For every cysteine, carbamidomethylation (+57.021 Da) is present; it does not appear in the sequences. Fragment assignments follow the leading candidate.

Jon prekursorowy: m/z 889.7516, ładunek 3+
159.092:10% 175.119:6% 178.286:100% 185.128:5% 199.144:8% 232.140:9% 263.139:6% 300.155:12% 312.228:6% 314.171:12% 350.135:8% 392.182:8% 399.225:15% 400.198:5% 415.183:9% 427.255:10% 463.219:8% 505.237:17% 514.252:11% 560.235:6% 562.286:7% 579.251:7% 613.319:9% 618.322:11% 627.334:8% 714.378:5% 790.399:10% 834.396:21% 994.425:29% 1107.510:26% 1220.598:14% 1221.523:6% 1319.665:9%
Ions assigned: {"y1 +R": 175.119, "y2 +G": 232.140, "y5 +GSE": 505.237, "y6 +I": 618.322, "y8 +SE": 834.396, "y9 +C": 994.425, "y10 +L": 1107.510, "y11 +L": 1220.598, "y12 +V": 1319.665, "b4": 400.198, "internal EIG": 300.155, "imm(W)": 159.092}
Rank 1: AAAWFAEEDTGAQVLLCSEIGSEGR 90%
Mods: only the fixed ones
Formula: C114H175N31O41S
Theoretical neutral mass: 2666.2282 Da
Precursor error: +1.8 ppm
Explained intensity: 39%
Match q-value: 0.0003
Protein: RNA polymerase-associated protein RapA (rapA, P60241)
Residues: 546-570
Order not shown by the fragments: A1-W4, F5-Q13, S18-E19, G21-E23

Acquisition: Species sampled: Escherichia coli. The sample: run type: fraction series; strain: K12; material: affinity pull-down eluate from cell lysate; genotype: SPA-tagged yacL; treatment: anti-FLAG pull-down, bait YacL; extract: sulfo-SDA crosslinked tryptic peptides, peptide size exclusion fraction; fraction: SEC fraction 07. Enzymatic digestion was performed using trypsin. MS used: Orbitrap Fusion Lumos.